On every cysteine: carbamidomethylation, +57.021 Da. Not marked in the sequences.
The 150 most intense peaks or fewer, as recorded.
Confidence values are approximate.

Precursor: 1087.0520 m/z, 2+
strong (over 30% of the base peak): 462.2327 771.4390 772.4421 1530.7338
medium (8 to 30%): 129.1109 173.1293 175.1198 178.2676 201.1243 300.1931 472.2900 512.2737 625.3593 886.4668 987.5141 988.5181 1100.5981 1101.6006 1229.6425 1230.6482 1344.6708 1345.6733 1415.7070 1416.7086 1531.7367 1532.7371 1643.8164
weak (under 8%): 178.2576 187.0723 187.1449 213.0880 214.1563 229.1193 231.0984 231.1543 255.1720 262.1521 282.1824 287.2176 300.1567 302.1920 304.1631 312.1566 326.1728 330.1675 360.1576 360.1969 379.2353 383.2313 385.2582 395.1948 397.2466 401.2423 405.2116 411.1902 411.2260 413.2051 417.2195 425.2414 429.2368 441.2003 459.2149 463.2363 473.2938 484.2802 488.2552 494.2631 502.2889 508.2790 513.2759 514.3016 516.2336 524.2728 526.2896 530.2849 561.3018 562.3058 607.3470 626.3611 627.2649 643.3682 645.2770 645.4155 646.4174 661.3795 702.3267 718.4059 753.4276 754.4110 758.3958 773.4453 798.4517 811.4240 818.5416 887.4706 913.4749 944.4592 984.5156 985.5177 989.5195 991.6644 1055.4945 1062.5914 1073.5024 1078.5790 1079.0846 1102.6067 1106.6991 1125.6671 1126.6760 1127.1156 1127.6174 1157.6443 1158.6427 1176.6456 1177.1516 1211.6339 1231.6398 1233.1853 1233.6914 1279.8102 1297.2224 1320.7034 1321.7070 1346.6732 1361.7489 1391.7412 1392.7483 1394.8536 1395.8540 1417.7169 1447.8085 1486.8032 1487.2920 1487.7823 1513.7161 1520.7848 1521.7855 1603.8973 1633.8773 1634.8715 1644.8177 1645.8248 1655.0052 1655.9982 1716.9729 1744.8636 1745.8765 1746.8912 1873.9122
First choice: SLVETIDADELTDPLVGTER (firm)
Formula: C92H153N23O37 | Calculated monoisotopic mass: 2172.0798 Da | Error: +4.4 ppm | Explained intensity: 69%
Labelled peaks:
m/z 175.12: y1 +R
m/z 304.16: y2 +E
m/z 405.21: y3 +T
m/z 462.23: y4 +G
m/z 561.30: y5 +V
m/z 771.44: y7 +PL
m/z 886.47: y8 +D
m/z 987.51: y9 +T
m/z 1100.60: y10 +L
m/z 1229.64: y11 +E
m/z 1344.67: y12 +D
m/z 1415.71: y13 +A
m/z 1530.73: y14 +D
m/z 1643.82: y15 +I
m/z 1744.86: y16 +T
m/z 1873.91: y17 +E
m/z 201.12: b2 +SL
m/z 300.19: b3 +V
m/z 429.24: b4 +E
m/z 530.28: b5 +T
m/z 643.37: b6 +I
m/z 758.40: b7 +D
m/z 944.46: b9 +AD
m/z 1073.50: b10 +E
m/z 753.43: y7-H2O
m/z 754.41: y7-NH3
m/z 1211.63: y11-H2O
m/z 1513.72: y14-NH3
m/z 282.18: b3-H2O
m/z 411.23: b4-H2O
m/z 512.27: b5-H2O
m/z 625.36: b6-H2O
m/z 811.42: b8-H2O
m/z 1055.49: b10-H2O
m/z 173.13: a2
m/z 401.24: a4
m/z 502.29: a5
m/z 187.07: int DA
m/z 213.09: int DP
m/z 229.12: int VE
m/z 231.10: int ET
m/z 300.16: int IDA
m/z 312.16: int VET-H2O
m/z 326.17: int DPL
m/z 330.17: int VET
m/z 425.24: int DPLV
m/z 463.24: y4 iso1
m/z 513.28: b5-H2O iso1
m/z 562.31: y5 iso1
m/z 626.36: b6-H2O iso1
m/z 772.44: y7 iso1
m/z 773.45: y7 iso2
m/z 887.47: y8 iso1
m/z 988.52: y9 iso1
m/z 989.52: y9 iso2
m/z 1101.60: y10 iso1
m/z 1102.61: y10 iso2
m/z 1230.65: y11 iso1
m/z 1345.67: y12 iso1
m/z 1346.67: y12 iso2
m/z 1416.71: y13 iso1
m/z 1417.72: y13 iso2
m/z 1531.74: y14 iso1
m/z 1532.74: y14 iso2
m/z 1644.82: y15 iso1
m/z 1645.82: y15 iso2
m/z 1745.88: y16 iso1
m/z 1746.89: y16 iso2

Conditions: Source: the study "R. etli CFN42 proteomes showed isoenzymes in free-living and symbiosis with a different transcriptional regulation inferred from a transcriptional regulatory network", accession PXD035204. The sample derives from Rhizobium etli CFN 42. The sample: strain: CFN42; material: bacteroids from root nodules; setting: symbiosis with Phaseolus vulgaris; time: 18 days post-inoculation. The digest was prepared with trypsin. These are HCD spectra acquired on LTQ.